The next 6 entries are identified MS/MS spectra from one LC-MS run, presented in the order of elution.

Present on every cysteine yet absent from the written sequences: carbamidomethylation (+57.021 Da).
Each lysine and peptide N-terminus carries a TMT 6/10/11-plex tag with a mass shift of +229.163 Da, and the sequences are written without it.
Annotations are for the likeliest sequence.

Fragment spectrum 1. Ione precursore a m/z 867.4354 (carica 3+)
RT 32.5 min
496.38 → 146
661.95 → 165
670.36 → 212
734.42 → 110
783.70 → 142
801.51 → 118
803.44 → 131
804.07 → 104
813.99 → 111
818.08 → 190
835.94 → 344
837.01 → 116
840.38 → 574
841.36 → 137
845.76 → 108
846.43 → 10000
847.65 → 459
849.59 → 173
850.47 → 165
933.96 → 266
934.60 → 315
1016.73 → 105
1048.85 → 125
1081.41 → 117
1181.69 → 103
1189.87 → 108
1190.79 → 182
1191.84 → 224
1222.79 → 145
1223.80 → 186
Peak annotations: y12^2+ (933.96)
Rank 1: M(ox)QNDTAENETTEKEEK
Estimated probability: 90%
Lower-ranked matches: -
Cleavages seen: 1 of 15 | Residues the ladder does not order: M1-D4, T5-K16

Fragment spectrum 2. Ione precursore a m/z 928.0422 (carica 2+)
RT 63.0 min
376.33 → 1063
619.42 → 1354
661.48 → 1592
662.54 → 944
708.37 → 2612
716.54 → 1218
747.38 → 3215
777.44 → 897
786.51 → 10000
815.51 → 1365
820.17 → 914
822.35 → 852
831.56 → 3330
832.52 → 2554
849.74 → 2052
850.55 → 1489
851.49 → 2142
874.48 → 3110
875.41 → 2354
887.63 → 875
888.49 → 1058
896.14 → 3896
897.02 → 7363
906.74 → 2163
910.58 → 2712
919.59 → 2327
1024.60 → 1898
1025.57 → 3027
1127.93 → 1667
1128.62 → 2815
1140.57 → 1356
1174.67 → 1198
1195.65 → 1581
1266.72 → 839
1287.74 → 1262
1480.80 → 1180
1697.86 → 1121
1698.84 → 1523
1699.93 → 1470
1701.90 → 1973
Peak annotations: y1 (376.33), y4 (661.48), b2 (716.54), b3 (831.56), y7 (1024.60)
Rank 1: KEDFSEATLK
Estimated probability: 90%
Lower-ranked matches: -
Cleavages seen: 4 of 9 | Residues the ladder does not order: K1-E2, F4-E6, A7-L9

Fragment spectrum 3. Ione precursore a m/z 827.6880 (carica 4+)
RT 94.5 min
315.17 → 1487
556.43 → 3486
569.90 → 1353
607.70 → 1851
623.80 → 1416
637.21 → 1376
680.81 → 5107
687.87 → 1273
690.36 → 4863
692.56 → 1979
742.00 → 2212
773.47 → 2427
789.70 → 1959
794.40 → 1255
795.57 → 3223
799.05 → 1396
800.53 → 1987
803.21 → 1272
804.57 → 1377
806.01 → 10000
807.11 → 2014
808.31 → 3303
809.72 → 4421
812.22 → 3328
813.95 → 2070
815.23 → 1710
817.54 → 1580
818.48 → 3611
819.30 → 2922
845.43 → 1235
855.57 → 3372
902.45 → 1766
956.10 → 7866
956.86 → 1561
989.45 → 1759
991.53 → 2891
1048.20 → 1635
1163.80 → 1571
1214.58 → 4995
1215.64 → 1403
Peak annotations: b3 (556.43), b9^2+ (569.90), y12^2+ (607.70), y16-18^2+ (799.05), y16^2+ (808.31), b6 (855.57), y9 (902.45), y19^2+ (956.10), y10 (989.45), y12 (1214.58), y12 13C (1215.64)
Rank 1: NLVPTTPGESTAPAQVSTLPQSPAALSSSNR
Estimated probability: 90%
Lower-ranked matches: -
Cleavages seen: 8 of 30 | Residues the ladder does not order: N1-V3, P4-T6, P7-E9, S10-A12, P13-Q15, V16-L19, P20-Q21, P23-R31

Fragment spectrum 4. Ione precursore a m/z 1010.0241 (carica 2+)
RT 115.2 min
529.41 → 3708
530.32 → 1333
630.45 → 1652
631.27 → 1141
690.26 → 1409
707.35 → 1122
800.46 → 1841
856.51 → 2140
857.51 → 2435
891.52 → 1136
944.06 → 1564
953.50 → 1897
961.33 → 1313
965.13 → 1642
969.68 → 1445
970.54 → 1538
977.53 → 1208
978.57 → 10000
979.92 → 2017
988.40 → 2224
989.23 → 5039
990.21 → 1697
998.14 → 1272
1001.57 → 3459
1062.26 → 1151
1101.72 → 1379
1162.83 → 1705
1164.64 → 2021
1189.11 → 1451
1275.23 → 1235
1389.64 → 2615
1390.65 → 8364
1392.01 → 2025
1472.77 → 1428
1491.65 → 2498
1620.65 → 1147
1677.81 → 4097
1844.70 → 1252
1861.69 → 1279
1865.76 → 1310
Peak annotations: b3 (529.41), b4 (630.45), b6 (856.51), b7 (969.68), y12 (1389.64), y13-18 (1472.77)
Rank 1: IGETPELCALTGPFER
Estimated probability: 90%
Lower-ranked matches: -
Cleavages seen: 4 of 15 | Residues the ladder does not order: I1-E3, P5-E6, C8-R16

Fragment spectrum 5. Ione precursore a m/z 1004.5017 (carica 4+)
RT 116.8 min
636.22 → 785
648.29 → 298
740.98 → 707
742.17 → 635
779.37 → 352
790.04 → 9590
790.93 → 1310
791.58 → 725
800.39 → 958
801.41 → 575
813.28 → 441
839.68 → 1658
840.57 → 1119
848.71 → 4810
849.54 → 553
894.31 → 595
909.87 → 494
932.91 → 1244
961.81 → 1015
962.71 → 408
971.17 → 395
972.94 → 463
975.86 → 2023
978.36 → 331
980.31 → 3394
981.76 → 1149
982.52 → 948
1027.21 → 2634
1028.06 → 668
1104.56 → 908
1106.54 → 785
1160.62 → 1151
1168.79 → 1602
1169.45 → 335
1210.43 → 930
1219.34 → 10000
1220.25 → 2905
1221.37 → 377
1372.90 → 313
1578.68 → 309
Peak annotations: y5 (648.29), y13-98^2+ (740.98), y6 (779.37), y13^2+ (790.04), y14-98^2+ (791.58), b11^2+ (848.71), y7 (894.31), y17-98^2+ (932.91), b13^2+ (961.81), y17-18^2+ (972.94), parent-98^4+ (980.31), y17^2+ (981.76), b14^2+ (1027.21), y9 (1104.56), y20^2+ (1160.62), b17^2+ (1168.79), y21^2+ or b18-18^2+ (1210.43), b18^2+ (1219.34), b21^2+ (1372.90), y13 (1578.68)
Rank 1: LQALKEEPQTVPEMPGETPPLS(ph)PIDMESQER
Estimated probability: 90%
Lower-ranked matches: -
Cleavages seen: 10 of 30 | Residues the ladder does not order: L1-V11, P12-E13, P15-E17, P19-L21, P23-I24, E27-R31

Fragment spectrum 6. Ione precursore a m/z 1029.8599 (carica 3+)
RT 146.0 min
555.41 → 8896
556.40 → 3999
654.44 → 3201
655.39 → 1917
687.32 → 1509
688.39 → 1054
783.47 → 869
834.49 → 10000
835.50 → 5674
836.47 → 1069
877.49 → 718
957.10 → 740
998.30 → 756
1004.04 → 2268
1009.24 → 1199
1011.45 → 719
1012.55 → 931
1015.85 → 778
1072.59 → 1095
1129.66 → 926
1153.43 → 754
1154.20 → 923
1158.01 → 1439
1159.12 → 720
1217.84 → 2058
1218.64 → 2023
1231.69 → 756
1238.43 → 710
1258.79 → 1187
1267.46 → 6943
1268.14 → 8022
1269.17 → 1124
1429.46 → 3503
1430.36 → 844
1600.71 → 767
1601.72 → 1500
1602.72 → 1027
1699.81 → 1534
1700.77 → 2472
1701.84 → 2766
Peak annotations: y5 (555.41), y5 13C (556.40), y6 (654.44), b4 (687.32), y7 (783.47), b5 (834.49), b5 13C (835.50), b8 (1129.66), b19^2+ (1153.43), b20^2+ (1217.84), b21^2+ (1267.46)
Rank 1: ESQIFPPTTGGAELMCQDLEVPLLGR
Estimated probability: 90%
Lower-ranked matches: -
Cleavages seen: 6 of 25 | Residues the ladder does not order: E1-I4, P6-T8, T9-L19, P22-R26

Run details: The sample material stems from Homo sapiens. Conditions of this sample: fraction: 5. Proteolytic enzyme: trypsin. Which instrument and fragmentation? Orbitrap Fusion Lumos and CID. Low-resolution MS/MS; allow 0.5 m/z on fragment masses.